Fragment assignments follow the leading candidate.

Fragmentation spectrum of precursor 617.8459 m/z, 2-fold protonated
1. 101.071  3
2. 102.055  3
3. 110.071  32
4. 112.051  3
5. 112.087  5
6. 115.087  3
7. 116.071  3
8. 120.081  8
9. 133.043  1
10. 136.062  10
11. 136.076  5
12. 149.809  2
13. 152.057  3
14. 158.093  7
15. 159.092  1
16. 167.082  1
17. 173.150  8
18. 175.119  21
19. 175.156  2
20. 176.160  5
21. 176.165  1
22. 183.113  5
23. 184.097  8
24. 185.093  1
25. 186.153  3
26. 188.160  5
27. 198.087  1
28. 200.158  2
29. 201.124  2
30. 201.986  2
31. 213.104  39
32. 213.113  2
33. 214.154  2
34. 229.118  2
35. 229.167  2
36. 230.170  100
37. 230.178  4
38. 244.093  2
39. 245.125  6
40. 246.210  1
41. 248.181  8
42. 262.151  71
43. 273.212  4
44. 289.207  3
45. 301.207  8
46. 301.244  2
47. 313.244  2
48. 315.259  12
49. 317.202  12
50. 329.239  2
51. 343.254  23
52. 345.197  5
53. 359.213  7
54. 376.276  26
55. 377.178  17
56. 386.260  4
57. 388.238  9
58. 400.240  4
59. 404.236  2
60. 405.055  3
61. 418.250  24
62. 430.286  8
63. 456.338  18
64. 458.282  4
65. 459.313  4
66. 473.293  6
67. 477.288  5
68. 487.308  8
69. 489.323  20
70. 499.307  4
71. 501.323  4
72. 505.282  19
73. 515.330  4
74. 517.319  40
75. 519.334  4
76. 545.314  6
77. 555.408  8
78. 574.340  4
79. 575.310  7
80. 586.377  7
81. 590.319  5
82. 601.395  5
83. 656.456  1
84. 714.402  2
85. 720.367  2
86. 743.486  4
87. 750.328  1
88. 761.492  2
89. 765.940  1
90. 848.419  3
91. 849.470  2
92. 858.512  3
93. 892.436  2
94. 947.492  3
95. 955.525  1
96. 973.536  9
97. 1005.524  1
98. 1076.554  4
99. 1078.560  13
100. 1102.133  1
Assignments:
m/z 230.170: cleaved tag
m/z 262.151: y_2
m/z 343.254: b_1
m/z 175.119: y_1
m/z 456.338: b_2
m/z 377.178: y_3
m/z 315.259: a_1
m/z 973.536: b_7
m/z 555.408: b_3
m/z 158.093: y_1-NH3
m/z 245.125: y_2-NH3
m/z 112.087: immonium R-NH3
m/z 743.486: b_5
m/z 858.512: b_6
m/z 892.436: y_8
m/z 656.456: b_4
m/z 955.525: b_7-H2O
Rank 1: [TMT6plex]-ILVTSN[Deamidated]DSR (near certain, 99%)
Chemical formula: C49[13C]4H92N13[15N]O19
Cleavages seen: 8 of 8
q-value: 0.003
Precursor neutral mass: 1233.677 Da
Order not shown by the fragments: none

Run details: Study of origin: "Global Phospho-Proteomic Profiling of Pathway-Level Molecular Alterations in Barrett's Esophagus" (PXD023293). Organism: Homo sapiens. Sample details: material: esophageal biopsy; multiplexed: Barrett's esophagus, paired adjacent normal and non-Barrett's control biopsies. Proteins were digested with trypsin. The spectra were recorded on Q Exactive HF-X. Fragment peaks have been charge-reduced to 1+ wherever their charge could be determined.